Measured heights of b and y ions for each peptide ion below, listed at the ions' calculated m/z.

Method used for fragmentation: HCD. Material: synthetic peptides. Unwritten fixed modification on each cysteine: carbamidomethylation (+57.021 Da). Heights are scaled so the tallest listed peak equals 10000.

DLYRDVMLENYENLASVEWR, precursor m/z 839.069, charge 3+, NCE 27
[747.378, 10000] <y6>
[676.341, 6826] <y5>
[974.505, 5479] <y8>
[884.914, 4556] <b14²⁺>
[893.419, 4121] <b7>
[1006.503, 3533] <b8>
[1249.588, 3420] <b10>
[1135.545, 2937] <b9>
[762.378, 2720] <b6>
[490.241, 2389] <y3>
[860.462, 2231] <y7>
[1103.548, 2075] <y9>
[589.309, 1848] <y4>
[706.829, 1821] <b11²⁺>
[361.198, 1550] <y2>
[625.298, 1155] <b10²⁺>
[568.276, 1111] <b9²⁺>
[771.351, 1051] <b12²⁺>
[175.119, 983] <y1>

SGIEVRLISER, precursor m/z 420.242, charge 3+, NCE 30
[501.291, 10000] <y8²⁺>
[586.343, 6968] <y10²⁺>
[436.769, 5308] <y7²⁺>
[557.833, 4636] <y9²⁺>
[175.119, 1322] <y1>
[391.194, 856] <y3>
[145.061, 757] <b2>
[617.362, 528] <y5>
[504.278, 483] <y4>
[387.235, 336] <y6²⁺>
[258.145, 229] <b3>
[304.162, 109] <y2>
[642.357, 67] <b6>
[755.441, 52] <b7>
[321.682, 38] <b6²⁺>

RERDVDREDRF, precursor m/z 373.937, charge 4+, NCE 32
[386.191, 10000] <b6²⁺>
[391.187, 7515] <b9³⁺>
[279.143, 7271] <b4²⁺>
[419.196, 7021] <y6²⁺>
[468.730, 6118] <y7²⁺>
[361.683, 4856] <y5²⁺>
[437.214, 3965] <y3>
[322.187, 3799] <y2>
[446.213, 3740] <y10³⁺>
[526.244, 3579] <y8²⁺>
[286.151, 3171] <b2>
[566.257, 3049] <y4>
[403.199, 1951] <y9³⁺>
[221.630, 1631] <b3²⁺>
[328.677, 1493] <b5²⁺>
[309.830, 1401] <b7³⁺>
[443.220, 1276] <b10³⁺>
[166.086, 1065] <y1>
[352.844, 871] <b8³⁺>
[586.276, 646] <b9²⁺>
[771.374, 352] <b6>

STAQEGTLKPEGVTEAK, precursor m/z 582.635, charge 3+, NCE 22
[779.410, 10000] <y15²⁺>
[679.862, 3271] <y13²⁺>
[743.891, 3218] <y14²⁺>
[615.340, 3032] <y12²⁺>
[189.087, 1899] <b2>
[830.425, 1578] <y8>
[415.716, 1448] <y8²⁺>
[479.764, 582] <y9²⁺>
[517.225, 568] <b5>
[388.183, 486] <b4>
[458.740, 393] <b9²⁺>
[788.378, 379] <b8>
[586.830, 306] <y11²⁺>
[218.150, 305] <y2>
[829.933, 296] <y16²⁺>
[536.306, 231] <y10²⁺>
[916.473, 180] <b9>
[260.124, 172] <b3>
[604.330, 153] <y6>
[675.294, 110] <b7>
[764.878, 80] <b15²⁺>
[574.247, 62] <b6>
[448.240, 50] <y4>
[147.113, 47] <y1>
[733.373, 42] <y7>
[600.299, 37] <b12²⁺>
[571.788, 36] <b11²⁺>
[958.520, 30] <y9>

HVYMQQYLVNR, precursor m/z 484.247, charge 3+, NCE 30
[501.314, 10000] <y4>
[664.378, 8252] <y5>
[388.230, 6890] <y3>
[400.198, 4817] <b3>
[531.238, 4817] <b4>
[175.119, 4521] <y1>
[237.135, 3499] <b2>
[659.297, 3433] <b5>
[787.356, 2756] <b6>
[289.162, 2427] <y2>
[792.436, 2148] <y6>
[330.152, 748] <b5²⁺>

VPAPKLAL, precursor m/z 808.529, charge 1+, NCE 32
[541.371, 10000] <y5>
[677.434, 3730] <b7>
[606.397, 3530] <b6>
[493.313, 2220] <b5>
[709.461, 2079] <y7>
[197.128, 1522] <b2>
[612.408, 1148] <y6>
[268.166, 861] <b3>
[444.318, 796] <y4>
[365.218, 613] <b4>
[316.223, 278] <y3>
[203.139, 79] <y2>

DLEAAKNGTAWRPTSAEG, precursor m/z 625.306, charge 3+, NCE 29
[835.418, 10000] <b16²⁺>
[229.118, 8901] <b2>
[823.400, 6880] <y16²⁺>
[799.900, 4441] <b15²⁺>
[900.442, 3718] <b9>
[358.161, 3696] <b3>
[657.333, 3228] <b12²⁺>
[429.198, 2966] <b4>
[758.879, 2839] <y15²⁺>
[903.432, 2573] <y8>
[500.235, 2524] <b5>
[205.082, 2361] <y2>
[899.940, 2065] <b17²⁺>
[756.384, 2004] <b14²⁺>
[974.469, 1759] <y9>
[687.842, 1564] <y13²⁺>
[723.360, 1415] <y14²⁺>
[561.251, 1188] <y6>

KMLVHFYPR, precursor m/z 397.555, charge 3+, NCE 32
[582.303, 10000] <y4>
[360.185, 7289] <y5²⁺>
[175.119, 6816] <y1>
[719.362, 4517] <y5>
[435.235, 3960] <y3>
[272.172, 3751] <y2>
[818.431, 2043] <y6>
[409.719, 1241] <y6²⁺>
[531.781, 1238] <y8²⁺>
[609.354, 892] <b5>
[472.295, 630] <b4>
[466.261, 360] <y7²⁺>
[931.515, 339] <y7>

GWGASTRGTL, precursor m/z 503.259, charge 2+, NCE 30
[762.410, 10000] <y8>
[244.108, 3430] <b2>
[634.352, 2644] <y6>
[301.130, 1292] <b3>
[705.389, 1229] <y7>
[547.320, 898] <y5>
[132.102, 283] <y1>
[446.272, 278] <y4>
[372.167, 207] <b4>
[874.417, 123] <b9>
[317.680, 96] <y6²⁺>
[474.749, 83] <y9²⁺>
[773.369, 76] <b8>
[233.150, 63] <y2>
[437.712, 61] <b9²⁺>
[459.199, 61] <b5>
[381.709, 34] <y8²⁺>
[353.198, 26] <y7²⁺>
[290.171, 24] <y3>

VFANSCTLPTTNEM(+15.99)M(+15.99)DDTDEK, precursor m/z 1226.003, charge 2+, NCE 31
[1558.588, 10000] <y13>
[247.144, 3843] <b2>
[519.256, 1941] <b5>
[492.230, 1803] <y4>
[607.257, 1633] <y5>
[318.181, 1609] <b3>
[276.155, 1591] <y2>
[722.284, 1492] <y6>
[1016.355, 1385] <y8>
[432.224, 1381] <b4>
[1259.440, 1322] <y10>
[1360.488, 1145] <y11>
[779.798, 1143] <y13²⁺>
[869.319, 1101] <y7>
[1461.536, 1022] <y12>
[391.182, 1003] <y3>
[893.419, 905] <b8>
[1145.397, 859] <y9>
[147.113, 654] <y1>
[1671.672, 614] <y14>
[1772.720, 266] <y15>
[836.340, 227] <y14²⁺>
[679.287, 222] <b6>

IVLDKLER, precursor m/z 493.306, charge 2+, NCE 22
[773.452, 10000] <y6>
[387.229, 7852] <y6²⁺>
[213.160, 5781] <b2>
[436.764, 4795] <y7²⁺>
[660.367, 2935] <y5>
[545.341, 1653] <y4>
[175.119, 960] <y1>
[417.246, 772] <y3>
[326.244, 744] <b3>
[872.520, 742] <y7>
[441.271, 641] <b4>
[811.492, 447] <b7>
[304.162, 286] <y2>
[569.366, 274] <b5>
[682.450, 251] <b6>
[330.687, 165] <y5²⁺>